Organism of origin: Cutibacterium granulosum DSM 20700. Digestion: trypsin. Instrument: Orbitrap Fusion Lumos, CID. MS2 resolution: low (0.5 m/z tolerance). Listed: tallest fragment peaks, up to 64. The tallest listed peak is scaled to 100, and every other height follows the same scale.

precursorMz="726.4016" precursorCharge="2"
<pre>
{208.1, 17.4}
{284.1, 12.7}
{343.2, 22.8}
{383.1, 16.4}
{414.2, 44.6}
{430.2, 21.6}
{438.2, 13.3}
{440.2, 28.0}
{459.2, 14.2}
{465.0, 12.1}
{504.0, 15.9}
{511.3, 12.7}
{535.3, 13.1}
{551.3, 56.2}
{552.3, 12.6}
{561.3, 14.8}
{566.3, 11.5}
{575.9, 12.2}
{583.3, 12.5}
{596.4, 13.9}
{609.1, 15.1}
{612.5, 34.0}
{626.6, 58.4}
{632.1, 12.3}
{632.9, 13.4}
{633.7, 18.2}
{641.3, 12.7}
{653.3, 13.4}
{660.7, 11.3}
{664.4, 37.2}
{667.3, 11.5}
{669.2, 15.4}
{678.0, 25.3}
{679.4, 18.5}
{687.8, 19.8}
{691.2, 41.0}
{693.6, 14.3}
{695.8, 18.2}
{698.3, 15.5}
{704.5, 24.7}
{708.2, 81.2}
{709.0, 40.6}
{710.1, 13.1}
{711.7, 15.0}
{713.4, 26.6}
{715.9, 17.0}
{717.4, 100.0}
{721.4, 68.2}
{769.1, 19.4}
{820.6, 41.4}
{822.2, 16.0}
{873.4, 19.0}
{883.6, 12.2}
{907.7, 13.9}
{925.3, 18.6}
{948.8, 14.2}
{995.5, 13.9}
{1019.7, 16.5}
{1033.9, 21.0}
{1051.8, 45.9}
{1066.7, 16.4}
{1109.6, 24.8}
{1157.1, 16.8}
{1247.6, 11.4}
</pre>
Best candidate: TVTVGSSVGLHARPA
ID confidence: 99%
PTMs: none; Chemical formula: C62H106N20O20; Precursor mass error: -0.4 ppm; Intensity explained: 41%; Bond coverage: 10 of 14; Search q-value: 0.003; Measured neutral mass: 1450.789 Da; Termini: one end was not made by the enzyme
Marked peaks: b3-18 (284.1), y3 (343.2), y4 (414.2), b5-18 (440.2), y5 (551.3), y5 M+1 (552.3), y12^2 (575.9), y13^2 (626.6), y6 (664.4), b8-18 (713.4), precursor-18^2 (717.4), y7 (721.4), y8 (820.6), y9 (907.7), y11 (1051.8), b12 (1109.6), b13-18 (1247.6)